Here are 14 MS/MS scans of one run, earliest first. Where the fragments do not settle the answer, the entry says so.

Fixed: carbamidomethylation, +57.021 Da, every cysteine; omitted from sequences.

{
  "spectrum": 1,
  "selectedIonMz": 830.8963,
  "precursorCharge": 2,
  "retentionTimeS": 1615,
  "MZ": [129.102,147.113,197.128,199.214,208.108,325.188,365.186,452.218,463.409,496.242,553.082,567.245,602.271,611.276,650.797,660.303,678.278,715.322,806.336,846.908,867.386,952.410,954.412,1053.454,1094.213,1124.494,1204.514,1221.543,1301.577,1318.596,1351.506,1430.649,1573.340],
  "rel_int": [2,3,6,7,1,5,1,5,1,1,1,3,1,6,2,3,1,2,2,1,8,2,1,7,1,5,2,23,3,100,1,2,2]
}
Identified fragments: y1 (147.11), y3 (365.19), y4 (452.22), y5 (567.25), y8 (952.41), y9 (1053.45), y10 (1124.49), y11 (1221.54), y11++ (611.28), y12 (1318.60), y1-H2O (129.10), y6-NH3 (678.28), y7-NH3 (806.34), y11-NH3 (1204.51), y11-H2O++ (602.27), y12-NH3 (1301.58), y12-H2O++ (650.80), y13-NH3++ (715.32), b2-H2O (197.13), b3-H2O (325.19), int. PPATE (496.24)
Top candidate: ITQPPATEQQN[+0.9840]SSMK [firm]
Formula: C68H113N19O27S
Share of listed intensity explained: 85%
From protein: Membrane protein insertase YidC (yidC, A0A0B7GU02)

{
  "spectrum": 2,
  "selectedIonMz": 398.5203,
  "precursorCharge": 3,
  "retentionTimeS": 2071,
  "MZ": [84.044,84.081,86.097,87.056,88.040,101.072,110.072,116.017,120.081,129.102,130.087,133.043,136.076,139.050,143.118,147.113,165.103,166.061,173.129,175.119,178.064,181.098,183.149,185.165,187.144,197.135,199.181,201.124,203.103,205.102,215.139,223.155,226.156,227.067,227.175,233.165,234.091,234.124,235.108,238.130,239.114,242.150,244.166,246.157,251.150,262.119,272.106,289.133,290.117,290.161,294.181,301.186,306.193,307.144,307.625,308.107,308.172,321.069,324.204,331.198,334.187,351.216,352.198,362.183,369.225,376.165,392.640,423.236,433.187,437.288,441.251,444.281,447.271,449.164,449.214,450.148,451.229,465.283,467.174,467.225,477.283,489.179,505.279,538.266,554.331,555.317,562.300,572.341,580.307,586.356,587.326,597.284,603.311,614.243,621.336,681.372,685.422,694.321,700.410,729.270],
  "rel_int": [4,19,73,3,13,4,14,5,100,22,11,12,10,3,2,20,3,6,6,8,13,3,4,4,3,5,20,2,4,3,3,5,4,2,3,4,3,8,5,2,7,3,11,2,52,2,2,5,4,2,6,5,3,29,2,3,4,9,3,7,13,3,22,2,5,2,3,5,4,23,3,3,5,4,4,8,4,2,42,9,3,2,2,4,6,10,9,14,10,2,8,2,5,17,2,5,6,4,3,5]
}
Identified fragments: y1 (147.11), y2 (307.14), y3 (467.17), y3++ (234.09), y4 (614.24), y4++ (307.63), y5 (729.27), b2 (251.15), b3 (352.20), b4 (465.28), b5 (580.31), y1-H2O (129.10), y1-NH3 (130.09), y2-H2O (289.13), y2-NH3 (290.12), y3-H2O (449.16), y3-NH3 (450.15), b3-H2O (334.19), b4-H2O (447.27), b5-H2O (562.30), a2 (223.16), a3 (324.20), a4 (437.29), int. TI-CO (187.14), int. TI (215.14), int. HT (239.11), int. FC (308.11), int. CC (321.07), int. HTID (467.23), immonium K-NH3 (84.08), immonium L/I (86.10), immonium D (88.04), immonium H (110.07), immonium F (120.08), immonium C(cam) (133.04)
Top candidate: LHTIDFCCK [firm]
Formula: C51H80N14O15S2
Share of listed intensity explained: 66%
From protein: Flavodoxin (FUT82_06030, A0A0B7GVF8)

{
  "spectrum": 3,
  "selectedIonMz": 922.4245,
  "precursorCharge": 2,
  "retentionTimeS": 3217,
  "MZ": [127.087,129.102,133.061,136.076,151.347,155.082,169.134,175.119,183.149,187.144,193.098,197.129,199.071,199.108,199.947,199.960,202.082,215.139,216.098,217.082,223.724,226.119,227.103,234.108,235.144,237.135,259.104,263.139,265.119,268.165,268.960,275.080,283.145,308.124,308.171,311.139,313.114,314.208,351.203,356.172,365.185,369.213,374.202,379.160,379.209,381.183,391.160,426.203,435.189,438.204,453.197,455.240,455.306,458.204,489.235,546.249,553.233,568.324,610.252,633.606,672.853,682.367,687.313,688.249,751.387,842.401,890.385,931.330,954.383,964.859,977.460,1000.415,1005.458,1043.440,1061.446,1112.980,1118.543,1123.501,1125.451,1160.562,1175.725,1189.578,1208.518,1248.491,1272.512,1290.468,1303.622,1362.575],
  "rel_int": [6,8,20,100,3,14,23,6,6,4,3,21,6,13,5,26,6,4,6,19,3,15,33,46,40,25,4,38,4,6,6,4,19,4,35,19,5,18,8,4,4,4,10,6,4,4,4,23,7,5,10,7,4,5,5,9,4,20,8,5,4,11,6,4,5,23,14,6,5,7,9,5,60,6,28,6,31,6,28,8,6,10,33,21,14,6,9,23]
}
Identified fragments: y1 (133.06), y2 (234.11), b2 (237.14), b3 (308.17), b4 (455.24), b5 (568.32), b6 (682.37), b7 (842.40), b8 (1005.46), b9 (1118.54), b10 (1189.58), b11 (1303.62), y2-H2O (216.10), y2-NH3 (217.08), y3-H2O (379.16), b12-NH3++ (687.31), a8 (977.46), int. NSG (259.10), int. SGY (308.12), int. HAF (356.17), immonium Y (136.08)
Top candidate: VHAFINCYIANSGYTN [firm]
Formula: C82H118N22O25S
Share of listed intensity explained: 39%

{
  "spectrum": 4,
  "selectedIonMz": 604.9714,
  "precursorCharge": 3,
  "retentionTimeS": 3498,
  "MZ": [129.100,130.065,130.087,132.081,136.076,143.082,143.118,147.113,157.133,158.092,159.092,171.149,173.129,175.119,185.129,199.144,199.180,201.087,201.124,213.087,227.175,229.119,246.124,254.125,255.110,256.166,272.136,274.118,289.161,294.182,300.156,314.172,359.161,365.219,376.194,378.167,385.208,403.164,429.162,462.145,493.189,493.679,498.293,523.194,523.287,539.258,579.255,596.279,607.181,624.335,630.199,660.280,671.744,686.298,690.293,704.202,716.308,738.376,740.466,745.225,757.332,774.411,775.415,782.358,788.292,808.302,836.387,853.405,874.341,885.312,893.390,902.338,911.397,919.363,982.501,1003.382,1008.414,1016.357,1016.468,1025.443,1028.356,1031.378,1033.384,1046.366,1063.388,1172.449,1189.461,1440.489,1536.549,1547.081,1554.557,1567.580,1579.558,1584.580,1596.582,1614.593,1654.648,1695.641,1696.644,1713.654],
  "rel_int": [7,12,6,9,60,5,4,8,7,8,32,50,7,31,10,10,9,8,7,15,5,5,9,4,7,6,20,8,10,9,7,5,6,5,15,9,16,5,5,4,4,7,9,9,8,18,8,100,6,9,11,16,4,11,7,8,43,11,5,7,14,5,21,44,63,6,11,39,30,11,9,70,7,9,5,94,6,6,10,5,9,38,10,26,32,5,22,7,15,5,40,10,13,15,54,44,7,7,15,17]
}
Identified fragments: y1 (147.11), y2 (294.18), y3 (365.22), y5 (523.29), y6 (624.34), y7 (738.38), y8 (853.41), y9 (1016.47), b2 (185.13), b3 (256.17), b4 (385.21), b5 (498.29), y1-NH3 (130.09), y8-NH3 (836.39), a2 (157.13), immonium Y (136.08)
Top candidate: LAAEIIDAYN[+0.9840]NTGTAFK [good]
Formula: C81H125N19O28
Share of listed intensity explained: 14%

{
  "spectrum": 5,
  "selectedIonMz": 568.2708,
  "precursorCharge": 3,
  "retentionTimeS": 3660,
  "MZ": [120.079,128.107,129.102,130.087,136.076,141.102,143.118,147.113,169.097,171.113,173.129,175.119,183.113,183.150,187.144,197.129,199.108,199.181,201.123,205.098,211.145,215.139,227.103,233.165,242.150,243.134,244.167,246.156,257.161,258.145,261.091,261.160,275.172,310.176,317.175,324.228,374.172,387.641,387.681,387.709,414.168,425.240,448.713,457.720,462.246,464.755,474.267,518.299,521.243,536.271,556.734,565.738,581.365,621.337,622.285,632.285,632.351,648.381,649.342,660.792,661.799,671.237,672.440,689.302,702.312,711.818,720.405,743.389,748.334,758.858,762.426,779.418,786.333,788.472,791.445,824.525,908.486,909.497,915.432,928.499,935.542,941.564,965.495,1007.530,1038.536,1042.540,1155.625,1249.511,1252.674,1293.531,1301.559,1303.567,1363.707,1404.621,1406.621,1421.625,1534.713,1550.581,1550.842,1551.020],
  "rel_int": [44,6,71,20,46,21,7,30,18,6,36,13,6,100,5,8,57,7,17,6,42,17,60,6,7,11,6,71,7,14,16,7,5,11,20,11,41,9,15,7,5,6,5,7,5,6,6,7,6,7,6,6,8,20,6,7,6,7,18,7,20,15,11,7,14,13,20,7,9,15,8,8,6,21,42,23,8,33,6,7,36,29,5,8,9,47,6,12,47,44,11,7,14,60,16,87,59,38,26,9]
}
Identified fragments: y1 (147.11), y2 (310.18), y4 (536.27), y10++ (632.29), y11++ (660.79), y12 (1421.63), y13 (1534.71), b2 (169.10), y1-H2O (129.10), y1-NH3 (130.09), y12-H2O++ (702.31), y13-H2O++ (758.86), a2 (141.10), immonium Y (136.08)
Top candidate: APITGYADLLNPEYK plus a calcium ion in place of two protons (+37.947 Da), site not determined [good]
From protein: ABC transporter, solute-binding protein (FUT82_08720, A0A0B7GSH4)

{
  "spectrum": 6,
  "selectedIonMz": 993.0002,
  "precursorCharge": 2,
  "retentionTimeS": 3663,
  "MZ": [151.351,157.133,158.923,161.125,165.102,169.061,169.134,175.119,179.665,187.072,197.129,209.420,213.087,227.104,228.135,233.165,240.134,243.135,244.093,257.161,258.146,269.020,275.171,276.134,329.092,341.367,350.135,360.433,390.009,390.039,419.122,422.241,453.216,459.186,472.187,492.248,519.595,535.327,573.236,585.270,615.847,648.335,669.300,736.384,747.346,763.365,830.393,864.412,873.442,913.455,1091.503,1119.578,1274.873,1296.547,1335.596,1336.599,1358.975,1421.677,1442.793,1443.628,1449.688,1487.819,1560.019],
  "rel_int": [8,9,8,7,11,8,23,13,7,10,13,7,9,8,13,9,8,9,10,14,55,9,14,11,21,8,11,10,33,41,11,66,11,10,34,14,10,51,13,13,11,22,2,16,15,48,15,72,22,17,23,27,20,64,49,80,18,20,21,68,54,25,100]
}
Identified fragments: y2 (275.17), y3 (422.24), y4 (535.33), y9 (1119.58), b6 (648.34), b7 (763.37), b8 (864.41), b12 (1335.60), y2-H2O (257.16), y2-NH3 (258.15), int. GEG (244.09), int. EGY (350.14), int. PEMN (472.19), int. PEMNI (585.27), b12 13C (1336.60)
Top candidate: KGEGYLDTPEMNILFQK via the M+2 peak [good]
Formula: C89H139N21O28S
Share of listed intensity explained: 39%

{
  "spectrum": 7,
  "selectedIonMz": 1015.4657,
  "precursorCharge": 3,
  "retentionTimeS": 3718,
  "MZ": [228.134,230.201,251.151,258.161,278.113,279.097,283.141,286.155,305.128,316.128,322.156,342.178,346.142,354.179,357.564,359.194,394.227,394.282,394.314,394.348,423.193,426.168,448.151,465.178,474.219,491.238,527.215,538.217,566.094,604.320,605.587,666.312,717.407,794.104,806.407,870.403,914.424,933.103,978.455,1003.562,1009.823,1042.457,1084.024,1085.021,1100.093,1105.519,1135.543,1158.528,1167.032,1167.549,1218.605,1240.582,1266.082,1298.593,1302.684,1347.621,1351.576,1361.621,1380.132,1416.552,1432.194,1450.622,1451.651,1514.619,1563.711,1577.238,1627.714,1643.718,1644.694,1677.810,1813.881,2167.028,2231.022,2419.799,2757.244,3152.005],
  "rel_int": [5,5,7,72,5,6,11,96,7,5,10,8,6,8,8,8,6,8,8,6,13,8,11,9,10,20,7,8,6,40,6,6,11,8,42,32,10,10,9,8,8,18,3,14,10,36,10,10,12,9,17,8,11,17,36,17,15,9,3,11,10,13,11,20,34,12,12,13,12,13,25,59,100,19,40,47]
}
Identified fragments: y3 (423.19), y4 (538.22), y5 (666.31), y7 (870.40), y9 (1042.46), y13 (1514.62), y14 (1627.71), y21++ (1167.03), y22++ (1240.58), b2 (286.16), b20 (2231.02), y3-CH4SO (359.19), y4-CH4SO (474.22), y9-CH4SO (978.46), y14-CH4SO (1563.71), y21-NH3++ (1158.53), b14-NH3++ (806.41), a2 (258.16), int. YDF (426.17), int. WYD (465.18), int. YDFT (527.22)
Top candidate: VWYDFTPAN[+0.9840]AHLIVEDEGDGFKDM[+15.9949]EK via the M+1 peak [fair]; alternatively VWYDFTPANAHLIVEDEGDGFKDM[+15.9949]EK via the M+2 peak [speculative]

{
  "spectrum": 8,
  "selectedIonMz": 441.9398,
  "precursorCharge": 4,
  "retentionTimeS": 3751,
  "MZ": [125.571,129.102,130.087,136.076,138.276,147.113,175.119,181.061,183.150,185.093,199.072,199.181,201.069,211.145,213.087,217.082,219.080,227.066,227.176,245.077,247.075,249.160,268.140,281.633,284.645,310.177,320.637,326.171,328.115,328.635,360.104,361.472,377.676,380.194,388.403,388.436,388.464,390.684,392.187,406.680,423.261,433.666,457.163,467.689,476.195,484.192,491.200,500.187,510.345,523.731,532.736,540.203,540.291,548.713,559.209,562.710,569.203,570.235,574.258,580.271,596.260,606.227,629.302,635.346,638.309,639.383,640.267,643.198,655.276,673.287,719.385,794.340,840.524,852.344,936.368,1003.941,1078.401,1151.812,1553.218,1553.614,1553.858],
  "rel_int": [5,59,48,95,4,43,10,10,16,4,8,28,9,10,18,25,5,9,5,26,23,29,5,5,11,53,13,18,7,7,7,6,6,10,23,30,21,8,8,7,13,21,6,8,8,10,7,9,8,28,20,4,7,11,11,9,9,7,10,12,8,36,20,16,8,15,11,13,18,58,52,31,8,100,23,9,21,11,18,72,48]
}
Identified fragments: y1 (147.11), y2 (310.18), y3 (423.26), y5 (673.29), y7++ (476.20), y8++ (532.74), b2 (247.08), y1-H2O (129.10), y1-NH3 (130.09), y4-NH3 (559.21), y5-H2O (655.28), y5-NH3++ (328.64), y8-H2O++ (523.73), y9-H2O++ (580.27), a2 (219.08), int. DPI (326.17), int. DED (360.10), immonium Y (136.08)
Top candidate: MDEDPILYDPDIYK + a calcium ion in place of two protons (+37.947 Da) (site open) [good]
From protein: (R)-2-hydroxyglutaryl-CoA dehydratase subunit beta (hgdB, A0A0B7GRP3)

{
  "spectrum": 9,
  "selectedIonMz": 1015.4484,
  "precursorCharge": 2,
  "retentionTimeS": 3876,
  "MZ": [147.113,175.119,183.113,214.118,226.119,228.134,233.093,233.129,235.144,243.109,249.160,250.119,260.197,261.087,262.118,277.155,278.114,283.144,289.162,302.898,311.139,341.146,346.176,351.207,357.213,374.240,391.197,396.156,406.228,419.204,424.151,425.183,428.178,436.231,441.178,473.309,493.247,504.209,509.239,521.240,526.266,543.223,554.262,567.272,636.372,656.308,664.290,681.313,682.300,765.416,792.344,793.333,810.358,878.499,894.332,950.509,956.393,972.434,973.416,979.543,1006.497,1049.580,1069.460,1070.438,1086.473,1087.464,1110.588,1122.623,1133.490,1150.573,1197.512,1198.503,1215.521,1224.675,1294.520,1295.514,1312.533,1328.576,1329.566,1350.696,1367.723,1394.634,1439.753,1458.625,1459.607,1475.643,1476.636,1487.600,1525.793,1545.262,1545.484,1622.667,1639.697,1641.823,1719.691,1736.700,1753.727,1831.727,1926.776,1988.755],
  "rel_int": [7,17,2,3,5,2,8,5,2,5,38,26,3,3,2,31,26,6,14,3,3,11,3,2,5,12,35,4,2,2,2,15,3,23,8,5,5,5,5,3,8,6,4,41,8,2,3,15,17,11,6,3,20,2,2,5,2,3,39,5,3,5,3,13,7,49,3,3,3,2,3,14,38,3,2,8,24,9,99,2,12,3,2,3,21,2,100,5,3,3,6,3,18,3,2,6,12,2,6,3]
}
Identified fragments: y1 (175.12), y2 (289.16), y3 (436.23), y4 (567.27), y5 (682.30), y6 (810.36), y7 (973.42), y8 (1087.46), y9 (1215.52), y10 (1329.57), y11 (1476.64), y12 (1639.70), y13 (1753.73), b2 (277.16), b3 (391.20), b4 (554.26), y3-NH3 (419.20), y6-NH3 (793.33), y7-NH3 (956.39), y8-NH3 (1070.44), y9-NH3 (1198.50), y10-NH3 (1312.53), y11-NH3 (1459.61), y12-NH3 (1622.67), y13-NH3 (1736.70), a2 (249.16), a4 (526.27), int. NQ (243.11), int. YN-CO (250.12), int. FN (262.12), int. YN (278.11), int. YF-CO (283.14), int. YF (311.14), int. NYF (425.18), int. YNY (441.18)
Top candidate: LYNYFNQNYQN[+0.9840]MFNR [good]; alternatively LYNYFNQNYQ[+0.9840]NMFNR [speculative]
Formula: C92H124N24O27S
Share of listed intensity explained: 73%

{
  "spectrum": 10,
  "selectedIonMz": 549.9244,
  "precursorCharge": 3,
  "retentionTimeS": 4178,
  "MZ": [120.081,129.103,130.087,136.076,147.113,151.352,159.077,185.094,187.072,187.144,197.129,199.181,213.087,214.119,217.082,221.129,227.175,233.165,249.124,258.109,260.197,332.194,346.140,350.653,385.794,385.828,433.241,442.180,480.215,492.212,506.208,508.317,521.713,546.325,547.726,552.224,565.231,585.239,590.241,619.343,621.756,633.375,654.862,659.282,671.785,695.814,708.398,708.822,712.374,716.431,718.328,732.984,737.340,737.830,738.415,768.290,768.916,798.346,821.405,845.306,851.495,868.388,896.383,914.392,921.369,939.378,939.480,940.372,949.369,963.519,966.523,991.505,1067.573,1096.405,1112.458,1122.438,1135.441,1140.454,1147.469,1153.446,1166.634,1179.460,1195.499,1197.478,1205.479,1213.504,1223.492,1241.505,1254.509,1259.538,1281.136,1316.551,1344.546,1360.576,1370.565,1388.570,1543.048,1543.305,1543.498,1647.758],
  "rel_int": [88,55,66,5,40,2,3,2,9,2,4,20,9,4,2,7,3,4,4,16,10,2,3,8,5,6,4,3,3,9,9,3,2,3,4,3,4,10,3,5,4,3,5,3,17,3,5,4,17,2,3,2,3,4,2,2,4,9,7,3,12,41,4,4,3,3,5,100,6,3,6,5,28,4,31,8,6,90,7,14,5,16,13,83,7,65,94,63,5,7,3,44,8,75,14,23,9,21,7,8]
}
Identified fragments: no ion series assigned
Top candidate: no peptide assigned

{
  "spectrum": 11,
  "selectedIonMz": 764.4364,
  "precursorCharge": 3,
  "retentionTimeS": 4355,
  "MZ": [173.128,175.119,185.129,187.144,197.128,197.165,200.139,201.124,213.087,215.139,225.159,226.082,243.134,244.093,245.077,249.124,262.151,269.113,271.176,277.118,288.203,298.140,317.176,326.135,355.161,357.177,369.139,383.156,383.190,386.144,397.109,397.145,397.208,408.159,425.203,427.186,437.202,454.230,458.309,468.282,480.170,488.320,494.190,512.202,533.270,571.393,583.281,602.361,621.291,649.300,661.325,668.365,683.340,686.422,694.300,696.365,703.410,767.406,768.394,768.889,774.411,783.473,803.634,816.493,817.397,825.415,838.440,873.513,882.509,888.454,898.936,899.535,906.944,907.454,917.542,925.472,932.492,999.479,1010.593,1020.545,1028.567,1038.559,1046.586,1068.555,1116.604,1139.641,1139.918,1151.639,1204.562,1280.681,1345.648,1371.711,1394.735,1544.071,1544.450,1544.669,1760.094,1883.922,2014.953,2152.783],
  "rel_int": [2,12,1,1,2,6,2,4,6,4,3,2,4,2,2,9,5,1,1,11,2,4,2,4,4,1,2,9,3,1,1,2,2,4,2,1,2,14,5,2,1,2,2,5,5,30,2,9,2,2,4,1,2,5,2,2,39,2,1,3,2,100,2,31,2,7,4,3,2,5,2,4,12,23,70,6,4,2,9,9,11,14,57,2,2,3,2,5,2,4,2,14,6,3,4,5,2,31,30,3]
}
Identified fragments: y1 (175.12), y2 (288.20), y4 (458.31), y5 (571.39), y6 (686.42), y7 (783.47), y9 (1010.59), y10 (1139.64), b2 (215.14), b7 (696.37), b8 (767.41), b9 (838.44), b10 (925.47), b11 (1038.56), b12 (1151.64), b13 (1280.68), b14 (1394.74), y2-NH3 (271.18), b2-H2O (197.13), b10-H2O (907.45), b10-H2O++ (454.23), b11-H2O (1020.55), a2 (187.14), int. LEN (357.18), int. PDIG (383.19)
Top candidate: ITSGLSHAASLLENIPDIGIIR via the M+1 peak [firm]
Formula: C101H172N28O32
Share of listed intensity explained: 35%

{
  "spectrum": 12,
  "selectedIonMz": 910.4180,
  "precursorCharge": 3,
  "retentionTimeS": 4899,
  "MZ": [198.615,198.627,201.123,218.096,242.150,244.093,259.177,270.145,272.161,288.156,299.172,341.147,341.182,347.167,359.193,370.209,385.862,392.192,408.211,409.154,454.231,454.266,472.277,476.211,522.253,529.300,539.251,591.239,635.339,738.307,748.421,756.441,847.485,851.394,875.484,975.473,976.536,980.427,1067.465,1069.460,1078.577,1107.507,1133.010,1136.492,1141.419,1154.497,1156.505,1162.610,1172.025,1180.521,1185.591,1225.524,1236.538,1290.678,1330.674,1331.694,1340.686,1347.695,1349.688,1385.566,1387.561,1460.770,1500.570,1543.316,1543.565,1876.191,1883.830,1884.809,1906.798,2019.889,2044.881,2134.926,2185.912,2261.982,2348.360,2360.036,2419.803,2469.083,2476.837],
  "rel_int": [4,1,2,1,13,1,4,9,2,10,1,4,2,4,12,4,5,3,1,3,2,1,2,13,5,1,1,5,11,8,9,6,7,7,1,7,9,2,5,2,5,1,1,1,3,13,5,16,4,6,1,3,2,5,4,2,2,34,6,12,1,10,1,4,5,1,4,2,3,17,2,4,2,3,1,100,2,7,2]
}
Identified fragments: y3 (347.17), y4 (476.21), y5 (591.24), y6 (738.31), y7 (851.39), y8 (980.43), y9 (1067.47), y10 (1154.50), y11 (1225.52), y12 (1385.57), y17 (1906.80), y18 (2019.89), y19 (2134.93), y22 (2360.04), y22++ (1180.52), b3 (242.15), b4 (370.21), y10-H2O (1136.49), int. IS (201.12), int. GAD (244.09), int. SIA (272.16), int. GLQ (299.17), int. PGAD (341.15), int. PGADI (454.23)
Top candidate: AGLQPGADISIALDCASSELFDEGDR and a sodium ion in place of a proton (+21.982 Da), position not fixed by the fragments [good]
From protein: Enolase (eno, A0AAE6M6D2)

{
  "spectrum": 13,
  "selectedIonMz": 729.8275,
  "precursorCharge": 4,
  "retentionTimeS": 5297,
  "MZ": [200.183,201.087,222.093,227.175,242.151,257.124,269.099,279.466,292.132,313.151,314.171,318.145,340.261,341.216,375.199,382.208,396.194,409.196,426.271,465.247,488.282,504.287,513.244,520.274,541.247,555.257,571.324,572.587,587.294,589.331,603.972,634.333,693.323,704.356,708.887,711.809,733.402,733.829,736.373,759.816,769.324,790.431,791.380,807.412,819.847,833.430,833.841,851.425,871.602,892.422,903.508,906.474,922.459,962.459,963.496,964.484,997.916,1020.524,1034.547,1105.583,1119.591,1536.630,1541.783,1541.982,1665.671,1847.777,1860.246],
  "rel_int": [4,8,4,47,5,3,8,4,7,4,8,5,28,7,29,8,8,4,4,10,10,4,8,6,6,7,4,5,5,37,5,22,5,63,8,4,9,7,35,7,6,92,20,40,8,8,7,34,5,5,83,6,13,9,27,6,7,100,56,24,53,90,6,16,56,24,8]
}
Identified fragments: y3 (375.20), y4 (488.28), y5 (589.33), y6 (704.36), y7 (851.43), y8 (922.46), b13 (1536.63), b14 (1665.67), b17++ (997.92), y5-H2O (571.32), b3-H2O (318.15), b13-H2O++ (759.82), b16-H2O (1847.78), int. IAE (314.17)
Top candidate: FSTIHALTEGYYDEVTEAFDTIAER, carrying a calcium ion in place of two protons (+37.947 Da) at an undetermined site [tentative]

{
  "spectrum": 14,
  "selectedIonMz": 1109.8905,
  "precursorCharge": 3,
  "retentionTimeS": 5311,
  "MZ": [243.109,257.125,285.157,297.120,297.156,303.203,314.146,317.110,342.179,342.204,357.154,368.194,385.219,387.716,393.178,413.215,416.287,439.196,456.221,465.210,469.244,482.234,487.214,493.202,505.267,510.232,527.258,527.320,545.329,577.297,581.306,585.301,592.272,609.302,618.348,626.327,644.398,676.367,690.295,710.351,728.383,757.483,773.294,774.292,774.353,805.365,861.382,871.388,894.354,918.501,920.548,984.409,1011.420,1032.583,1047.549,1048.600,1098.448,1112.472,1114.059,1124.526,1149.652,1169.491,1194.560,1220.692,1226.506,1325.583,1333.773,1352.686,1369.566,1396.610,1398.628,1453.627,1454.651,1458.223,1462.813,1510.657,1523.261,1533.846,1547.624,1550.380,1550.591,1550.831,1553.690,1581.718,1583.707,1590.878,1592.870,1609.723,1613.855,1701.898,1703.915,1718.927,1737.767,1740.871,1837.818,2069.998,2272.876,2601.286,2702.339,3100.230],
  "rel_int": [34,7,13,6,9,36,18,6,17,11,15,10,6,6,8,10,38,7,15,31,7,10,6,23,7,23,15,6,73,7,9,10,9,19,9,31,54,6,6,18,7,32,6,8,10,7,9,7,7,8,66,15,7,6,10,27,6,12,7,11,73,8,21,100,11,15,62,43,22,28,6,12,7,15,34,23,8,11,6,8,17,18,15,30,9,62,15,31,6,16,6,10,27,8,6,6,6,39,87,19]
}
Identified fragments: y3 (303.20), y4 (416.29), y5 (545.33), y6 (644.40), y7 (757.48), y8 (920.55), y9 (1048.60), y10 (1149.65), y11 (1220.69), y12 (1333.77), y13 (1462.81), y14 (1533.85), y15 (1590.88), y16 (1718.93), y21++ (1114.06), y24 (2601.29), y25 (2702.34), y27++ (1458.22), b3 (285.16), b4 (342.18), b5 (413.22), b6 (527.26), b7 (626.33), b14 (1396.61), b15 (1510.66), b16 (1609.72), b17 (1737.77), y5-H2O (527.32), y16-NH3 (1701.90), b6-NH3 (510.23), b7-NH3 (609.30), b8-NH3 (710.35), a5 (385.22), int. NGA (243.11), int. QGA (257.13), int. LVE (342.20), int. NGAN (357.15), int. TQY (393.18), int. YLVE (505.27)
Top candidate: AVNGANVTCTIASDNVQGAELATQYLVELVGK and a sodium ion in place of a proton (+21.982 Da), position not fixed by the fragments [good]

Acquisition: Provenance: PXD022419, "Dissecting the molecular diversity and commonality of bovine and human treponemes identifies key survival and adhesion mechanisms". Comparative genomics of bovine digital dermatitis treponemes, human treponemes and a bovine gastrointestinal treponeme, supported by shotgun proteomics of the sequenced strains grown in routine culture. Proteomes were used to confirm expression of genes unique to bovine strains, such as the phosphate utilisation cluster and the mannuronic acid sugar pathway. The sample was digested using trypsin. MS instrument: Q Exactive.